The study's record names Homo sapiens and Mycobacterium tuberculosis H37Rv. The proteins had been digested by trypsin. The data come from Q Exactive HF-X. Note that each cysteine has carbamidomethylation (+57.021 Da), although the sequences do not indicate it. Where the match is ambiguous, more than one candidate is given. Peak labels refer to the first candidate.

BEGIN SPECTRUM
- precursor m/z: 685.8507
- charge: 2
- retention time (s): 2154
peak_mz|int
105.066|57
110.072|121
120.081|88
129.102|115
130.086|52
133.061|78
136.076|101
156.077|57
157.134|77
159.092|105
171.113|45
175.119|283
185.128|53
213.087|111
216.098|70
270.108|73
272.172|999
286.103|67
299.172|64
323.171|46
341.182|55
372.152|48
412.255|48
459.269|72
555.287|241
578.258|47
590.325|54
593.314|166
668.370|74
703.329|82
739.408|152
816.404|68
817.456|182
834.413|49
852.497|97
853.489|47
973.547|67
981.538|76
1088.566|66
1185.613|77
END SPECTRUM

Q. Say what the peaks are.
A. 157.13 [LA-CO internal], 175.12 [y1+], 185.13 [LA internal], 213.09 [DP internal], 272.17 [y2+], 372.15 [b5-H2O+], 555.29 [y5+], 668.37 [y6+], 703.33 [b8+], 739.41 [y7+], 816.40 [b9+], 852.50 [y8+], 981.54 [y9+]

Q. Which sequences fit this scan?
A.
  SGSGTELALPADPR - 99%